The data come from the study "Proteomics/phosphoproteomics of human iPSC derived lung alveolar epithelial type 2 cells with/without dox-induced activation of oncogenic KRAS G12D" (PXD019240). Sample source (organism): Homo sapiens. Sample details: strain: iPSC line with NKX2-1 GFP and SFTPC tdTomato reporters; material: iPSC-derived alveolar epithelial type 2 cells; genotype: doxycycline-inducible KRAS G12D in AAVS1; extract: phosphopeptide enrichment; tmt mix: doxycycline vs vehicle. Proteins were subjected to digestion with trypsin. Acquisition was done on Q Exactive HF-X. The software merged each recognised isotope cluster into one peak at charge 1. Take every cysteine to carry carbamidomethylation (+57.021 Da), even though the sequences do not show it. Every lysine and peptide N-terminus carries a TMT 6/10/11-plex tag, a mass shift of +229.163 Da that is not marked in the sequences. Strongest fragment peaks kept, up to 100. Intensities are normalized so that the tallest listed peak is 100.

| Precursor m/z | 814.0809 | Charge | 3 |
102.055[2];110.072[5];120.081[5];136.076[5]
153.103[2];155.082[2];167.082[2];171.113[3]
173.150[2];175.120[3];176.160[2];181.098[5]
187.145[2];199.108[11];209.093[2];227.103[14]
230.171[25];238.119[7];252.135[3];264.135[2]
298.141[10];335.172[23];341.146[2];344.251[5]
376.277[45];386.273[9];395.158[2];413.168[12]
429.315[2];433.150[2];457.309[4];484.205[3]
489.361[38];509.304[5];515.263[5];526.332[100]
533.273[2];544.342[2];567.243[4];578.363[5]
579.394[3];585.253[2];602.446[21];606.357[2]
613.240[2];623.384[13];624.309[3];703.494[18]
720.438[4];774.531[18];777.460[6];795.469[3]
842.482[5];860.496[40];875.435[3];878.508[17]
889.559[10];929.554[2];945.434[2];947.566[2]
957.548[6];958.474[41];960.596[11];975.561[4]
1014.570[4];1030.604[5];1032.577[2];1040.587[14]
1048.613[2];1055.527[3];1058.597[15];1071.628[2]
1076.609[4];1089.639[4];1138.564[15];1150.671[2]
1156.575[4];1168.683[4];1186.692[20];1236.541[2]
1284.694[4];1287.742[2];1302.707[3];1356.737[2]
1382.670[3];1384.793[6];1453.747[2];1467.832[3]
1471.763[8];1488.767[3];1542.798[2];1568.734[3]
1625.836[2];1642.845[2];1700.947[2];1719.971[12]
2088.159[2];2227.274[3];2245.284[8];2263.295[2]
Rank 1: RAS(ph)PPGT(ph)PTPEADATLLK
Confidence: 80%
Also possible: RAS(ph)PPGTPT(ph)PEADATLLK - 20%
Protein's organism: Homo sapiens
Ions assigned, taking the likeliest candidate: imm E = 102.055 | internal-PG = 155.082 | internal-PT-CO = 171.113 | internal-PT-H2O = 181.098 | internal-PT = 199.108 | internal-PE-H2O = 209.093 | internal-PE = 227.103 | tag ion = 230.171 | internal-PPG = 252.135 | internal-PEA = 298.141 | y1 = 376.277 | b1 = 386.273 | internal-PEAD = 413.168 | a2 = 429.315 | internal-AS(ph)PP = 433.150 | b2 = 457.309 | internal-PEADA = 484.205 | y2 = 489.361 | b3-H3PO4 = 526.332 | internal-PEADAT = 585.253 | y3 = 602.446 | b4-H3PO4 = 623.384 | b3 = 624.309 | y4 = 703.494 | b5-H3PO4 = 720.438 | y5 = 774.531 | b6-H3PO4 = 777.460 | b6 = 875.435 | y6 = 889.559 | b7-H3PO4 = 958.474 | y7 = 960.596 | b8-H3PO4 = 1055.527 | y8-H2O = 1071.628 | y8 = 1089.639 | b9-H3PO4 = 1156.575 | y9-H2O = 1168.683 | y9 = 1186.692 | b9-H2O = 1236.541 | y10 = 1287.742 | b11-H3PO4 = 1382.670 | y11 = 1384.793 | y12-H3PO4 = 1467.832 | b13-H3PO4 = 1568.734